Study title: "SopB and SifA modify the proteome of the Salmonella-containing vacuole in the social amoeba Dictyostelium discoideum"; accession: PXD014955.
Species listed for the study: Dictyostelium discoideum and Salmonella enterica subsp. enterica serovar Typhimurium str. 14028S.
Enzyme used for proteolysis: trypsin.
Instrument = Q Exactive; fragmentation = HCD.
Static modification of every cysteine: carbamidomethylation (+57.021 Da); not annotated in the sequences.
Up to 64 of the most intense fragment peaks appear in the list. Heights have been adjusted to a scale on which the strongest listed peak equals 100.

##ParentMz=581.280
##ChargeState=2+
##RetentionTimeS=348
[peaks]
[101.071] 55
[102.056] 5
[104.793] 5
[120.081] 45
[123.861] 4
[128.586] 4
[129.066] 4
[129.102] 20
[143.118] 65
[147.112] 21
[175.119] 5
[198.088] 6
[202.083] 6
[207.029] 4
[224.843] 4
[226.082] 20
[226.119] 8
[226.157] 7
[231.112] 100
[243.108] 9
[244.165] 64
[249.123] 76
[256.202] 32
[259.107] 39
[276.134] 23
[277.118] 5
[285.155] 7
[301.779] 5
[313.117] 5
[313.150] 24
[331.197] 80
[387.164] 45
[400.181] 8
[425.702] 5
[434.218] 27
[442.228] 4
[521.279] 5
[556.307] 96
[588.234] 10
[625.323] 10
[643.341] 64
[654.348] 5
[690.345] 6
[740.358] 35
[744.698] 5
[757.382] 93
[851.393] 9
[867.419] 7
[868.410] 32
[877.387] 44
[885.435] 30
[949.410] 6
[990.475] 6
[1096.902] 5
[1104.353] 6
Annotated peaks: 147.11 (y1 +K) | 244.17 (y2 +P) | 331.20 (y3 +S) | 556.31 (y5 +PQ) | 643.34 (y6 +S) | 757.38 (y7 +N) | 885.44 (y8 +Q) | 277.12 (b2 +EF) | 129.10 (y1-H2O) | 226.16 (y2-H2O) | 442.23 (y4-NH3) | 625.32 (y6-H2O) | 740.36 (y7-NH3) | 868.41 (y8-NH3) | 434.22 (y8-H2O^2) | 259.11 (b2-H2O) | 387.16 (b3-H2O) | 588.23 (b5-H2O) | 102.06 (a1) | 249.12 (a2) | 202.08 (int(NS)) | 226.12 (int(PQ)) | 243.11 (int(QN)) | 276.13 (int(FQ)) | 313.15 (int(SPQ)) | 400.18 (int(SPQS)) | 101.07 (immonium Q) | 120.08 (immonium F)
Plausible peptides: {"EFQNSPQSPK": "99%"}
PTMs: none | Formula: C50H76N14O18 | Calculated monoisotopic mass: 1160.5462 Da | Organism: Dictyostelium discoideum